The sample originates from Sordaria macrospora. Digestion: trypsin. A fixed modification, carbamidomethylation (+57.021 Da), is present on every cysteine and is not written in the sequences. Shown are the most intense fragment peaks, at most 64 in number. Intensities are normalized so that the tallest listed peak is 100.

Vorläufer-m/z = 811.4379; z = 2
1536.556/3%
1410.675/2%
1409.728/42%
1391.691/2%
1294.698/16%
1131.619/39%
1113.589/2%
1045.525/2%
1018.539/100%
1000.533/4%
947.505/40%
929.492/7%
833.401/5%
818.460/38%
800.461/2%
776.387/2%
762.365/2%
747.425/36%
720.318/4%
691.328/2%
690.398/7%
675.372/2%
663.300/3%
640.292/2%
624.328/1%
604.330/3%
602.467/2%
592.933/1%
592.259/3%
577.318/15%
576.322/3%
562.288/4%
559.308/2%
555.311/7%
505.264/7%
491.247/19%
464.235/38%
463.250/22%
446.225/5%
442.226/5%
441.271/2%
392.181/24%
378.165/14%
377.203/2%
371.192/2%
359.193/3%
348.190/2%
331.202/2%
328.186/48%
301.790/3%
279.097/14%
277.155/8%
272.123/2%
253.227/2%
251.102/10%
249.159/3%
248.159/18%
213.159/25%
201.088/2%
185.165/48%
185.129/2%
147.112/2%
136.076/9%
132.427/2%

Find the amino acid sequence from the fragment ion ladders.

From precursor m/z 811.4379 and charge 2+, the neutral mass comes to 1620.861 Da.

y ladder as read from the C-terminus, with water plus a proton (19.018) as the base:
y1 147.112: +128.094 = K
y2 248.159: +101.047 = T
y3 377.203: +129.044 = E
y4 464.235: +87.032 = S
y5 577.318: +113.083 = L/I
y6 690.398: +113.080 = L/I
y7 747.425: +57.027 = G
y8 818.460: +71.035 = A
y9 947.505: +129.045 = E
y10 1018.539: +71.034 = A
y11 1131.619: +113.080 = L/I
y12 1294.698: +163.079 = Y
y13 1409.728: +115.030 = D
Subtracting the last y ion from MH+: 212.14 = maybe L/I + V; order not shown

The b series goes from the N-terminus, and its starting value is a proton (1.007):
b2 213.159: +212.152 = maybe L/I + V; order not shown
b3 328.186: +115.027 = D
b4 491.247: +163.061 = Y
b5 604.330: +113.083 = L/I
b6 675.372: +71.042 = A

These singly charged ions give only part of the sequence: <gap 212.152>DYLAEAGLLSETK. Any L could be I.

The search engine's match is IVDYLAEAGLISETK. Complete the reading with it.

212.152: IV, 212.152 by calculation
Calculated mass 1620.861 Da; observed 1620.861 Da.

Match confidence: 0.99
Explained peaks: [(147.112, "y1"), (248.159, "y2"), (377.203, "y3"), (464.235, "y4"), (577.318, "y5"), (690.398, "y6"), (747.425, "y7"), (818.460, "y8"), (947.505, "y9"), (1018.539, "y10"), (1131.619, "y11"), (1294.698, "y12"), (1409.728, "y13"), (213.159, "b2"), (328.186, "b3"), (491.247, "b4"), (604.330, "b5"), (675.372, "b6"), (359.193, "y3-H2O"), (446.225, "y4-H2O"), (559.308, "y5-H2O"), (800.461, "y8-H2O"), (929.492, "y9-H2O"), (1000.533, "y10-H2O"), (1391.691, "y13-H2O"), (185.165, "a2"), (185.129, "LA internal"), (201.088, "AE internal"), (249.159, "YL-CO internal"), (251.102, "DY-CO internal"), (272.123, "AEA internal"), (277.155, "YL internal"), (279.097, "DY internal"), (348.190, "YLA internal"), (371.192, "EAGL internal"), (378.165, "VDY internal"), (392.181, "DYL internal"), (136.076, "immonium Y")]